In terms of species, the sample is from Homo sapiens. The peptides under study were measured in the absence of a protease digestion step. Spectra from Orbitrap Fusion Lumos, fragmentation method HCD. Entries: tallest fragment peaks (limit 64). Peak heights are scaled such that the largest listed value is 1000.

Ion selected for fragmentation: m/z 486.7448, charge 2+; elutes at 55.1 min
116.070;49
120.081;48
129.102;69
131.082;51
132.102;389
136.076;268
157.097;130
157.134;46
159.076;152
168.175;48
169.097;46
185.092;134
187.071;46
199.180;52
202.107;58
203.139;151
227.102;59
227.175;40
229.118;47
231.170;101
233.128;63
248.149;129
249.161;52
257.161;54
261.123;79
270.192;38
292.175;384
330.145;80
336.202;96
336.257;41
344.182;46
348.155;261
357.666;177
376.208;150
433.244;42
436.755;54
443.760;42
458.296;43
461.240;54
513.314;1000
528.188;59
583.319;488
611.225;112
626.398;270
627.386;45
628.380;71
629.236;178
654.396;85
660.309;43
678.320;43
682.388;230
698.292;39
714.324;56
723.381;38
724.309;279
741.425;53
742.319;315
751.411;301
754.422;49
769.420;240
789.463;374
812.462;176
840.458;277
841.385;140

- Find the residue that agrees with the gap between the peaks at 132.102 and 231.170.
  The difference is 99.068, which corresponds to valine (V), residue mass 99.068.

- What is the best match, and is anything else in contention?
  #1 DAM[Oxidation]GHTIVL, confident

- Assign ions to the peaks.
  * 132.102 = y1
* 231.170 = y2
* 187.071 = b2
* 528.188 = b5
* 629.236 = b6
* 742.319 = b7
* 841.385 = b8
* 611.225 = b6-H2O
* 678.320 = b7-CH4SO
* 724.309 = b7-H2O
* 159.076 = a2
* 714.324 = a7
Looks chimeric with: SPYLPGRLA/2 at m/z 487.28, with b2 185.092, y2 203.139, b3 348.155, b4 461.240, y5 513.314, y6 626.398, y7 789.463